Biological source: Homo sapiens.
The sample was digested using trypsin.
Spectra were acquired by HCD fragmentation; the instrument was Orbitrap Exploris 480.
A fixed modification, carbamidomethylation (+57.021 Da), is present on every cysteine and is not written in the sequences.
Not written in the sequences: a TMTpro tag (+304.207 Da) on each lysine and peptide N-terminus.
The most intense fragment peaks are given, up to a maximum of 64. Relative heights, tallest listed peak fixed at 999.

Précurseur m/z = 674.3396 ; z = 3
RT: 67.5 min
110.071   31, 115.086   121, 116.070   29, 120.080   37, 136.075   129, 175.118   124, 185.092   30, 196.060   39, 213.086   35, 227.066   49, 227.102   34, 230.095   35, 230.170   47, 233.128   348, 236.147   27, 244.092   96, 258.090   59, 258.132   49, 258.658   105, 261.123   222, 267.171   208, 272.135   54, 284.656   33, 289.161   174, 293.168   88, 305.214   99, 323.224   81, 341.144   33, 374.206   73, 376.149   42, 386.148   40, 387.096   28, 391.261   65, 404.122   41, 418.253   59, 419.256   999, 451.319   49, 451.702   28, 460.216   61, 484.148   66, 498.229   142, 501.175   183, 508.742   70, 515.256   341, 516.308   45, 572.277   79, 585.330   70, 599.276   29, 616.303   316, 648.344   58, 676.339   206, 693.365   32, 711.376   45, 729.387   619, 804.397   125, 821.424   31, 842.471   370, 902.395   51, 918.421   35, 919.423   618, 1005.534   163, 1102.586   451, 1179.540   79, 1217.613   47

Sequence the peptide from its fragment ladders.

Precursor m/z 674.3396, charge 3+, neutral mass 2019.997 Da.

Start at 19.018 (water plus a proton) and follow the y series from the C-terminus:
y1 175.118: +156.100 = R
y2 289.161: +114.043 = N
y4 515.256: +226.095 = a gap (could be E + P, in either order)
y5 616.303: +101.047 = T
y6 729.387: +113.084 = L/I
y7 842.471: +113.084 = L/I
y8 1005.534: +163.063 = Y
y9 1102.586: +97.052 = P
y10 1217.613: +115.027 = D
Mass difference, last y ion to MH+: 803.39 = an unread stretch

b ladder, starting at 1.007 for a proton, read from the N-terminus:
b1 419.256: +418.249 = N with the terminal +304.21
b2 516.308: +97.052 = P
b3 676.339: +160.031 = C(+57.02)
b4 804.397: +128.058 = Q
b5 919.423: +115.026 = D
b7 1179.540: +260.117 = a gap (could be L/I + M(+15.99), or P + Y, in either order)

These steps get as far as NPCQDPYLLT[gap 226.095]NR, leaving the gaps open. Each L may be isoleucine.

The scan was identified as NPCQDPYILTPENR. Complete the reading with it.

The gap of 226.095 is PE, calculated 226.095.
The peptide's calculated mass is 2020.001 Da.

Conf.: 99%
Matched peaks: 175.118 = y1; 289.161 = y2; 515.256 = y4; 258.132 = y4++; 616.303 = y5; 729.387 = y6; 842.471 = y7; 1005.534 = y8; 1102.586 = y9; 1217.613 = y10; 419.256 = b1; 516.308 = b2; 676.339 = b3; 804.397 = b4; 919.423 = b5; 1179.540 = b7; 272.135 = y2-NH3; 498.229 = y4-NH3; 599.276 = y5-NH3; 711.376 = y6-H2O; 902.395 = b5-NH3; 391.261 = a1; 648.344 = a3; 185.092 = internal-DP-CO; 213.086 = internal-DP; 227.102 = internal-PE; 230.095 = internal-PC-CO; 233.128 = internal-PY-CO; 244.092 = internal-QD; 258.090 = internal-PC; 261.123 = internal-PY; 341.144 = internal-QDP; 374.206 = internal-PYI; 376.149 = internal-DPY; 386.148 = internal-PCQ; 404.122 = internal-CQD; 501.175 = internal-PCQD; 136.075 = Y immonium; 305.214 = tag ion